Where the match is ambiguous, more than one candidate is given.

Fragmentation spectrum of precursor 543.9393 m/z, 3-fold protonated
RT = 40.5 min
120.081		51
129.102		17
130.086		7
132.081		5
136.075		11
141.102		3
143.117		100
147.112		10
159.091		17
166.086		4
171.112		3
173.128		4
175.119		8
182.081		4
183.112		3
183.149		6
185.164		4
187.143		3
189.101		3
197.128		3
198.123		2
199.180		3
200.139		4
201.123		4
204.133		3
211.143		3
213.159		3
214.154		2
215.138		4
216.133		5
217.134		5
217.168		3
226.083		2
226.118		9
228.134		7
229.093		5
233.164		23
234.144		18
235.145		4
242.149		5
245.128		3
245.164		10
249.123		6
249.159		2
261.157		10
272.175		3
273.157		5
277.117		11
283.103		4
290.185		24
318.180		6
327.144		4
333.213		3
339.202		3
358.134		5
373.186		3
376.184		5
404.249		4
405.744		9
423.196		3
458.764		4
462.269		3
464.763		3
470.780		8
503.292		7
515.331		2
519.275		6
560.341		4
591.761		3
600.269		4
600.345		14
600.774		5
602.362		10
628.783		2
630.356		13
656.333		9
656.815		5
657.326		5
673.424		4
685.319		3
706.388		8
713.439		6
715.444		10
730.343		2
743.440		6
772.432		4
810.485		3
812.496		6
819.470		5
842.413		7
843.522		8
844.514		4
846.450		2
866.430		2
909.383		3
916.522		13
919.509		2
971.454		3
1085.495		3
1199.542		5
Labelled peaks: [(120.081, "imm(F)"), (129.102, "y1-H2O"), (130.086, "y1-NH3"), (143.117, "a1"), (147.112, "y1"), (159.091, "imm(W)"), (171.112, "b1"), (200.139, "internal IN-CO"), (216.133, "y2-H2O"), (228.134, "internal IN"), (229.093, "internal NN"), (233.164, "internal FI-CO"), (234.144, "y2"), (261.157, "internal FI"), (290.185, "a2"), (318.180, "b2"), (333.213, "y3"), (358.134, "internal NNE"), (404.249, "y4"), (423.196, "internal HDAV"), (519.275, "y5"), (591.761, "y10-NH3²⁺"), (600.269, "y10²⁺"), (600.774, "y10²⁺ iso1"), (656.333, "y6"), (656.815, "y11²⁺"), (730.343, "y12²⁺"), (842.413, "y7"), (971.454, "y8"), (1085.495, "y9"), (1199.542, "y10")]
Suggested sequence: [Carbamidomethyl]-IFINNEWHDAVSK - 0.70 or [Carbamidomethyl]-LFINNEWHDAVSK - 0.20
I/L variants: identical fragment masses.
Observed mass: 1628.796 Da

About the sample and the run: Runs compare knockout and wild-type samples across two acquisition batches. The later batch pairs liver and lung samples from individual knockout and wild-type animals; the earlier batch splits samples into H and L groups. Recorded for this sample: material: liver. The proteins had been digested by trypsin. Precursors were fragmented using HCD.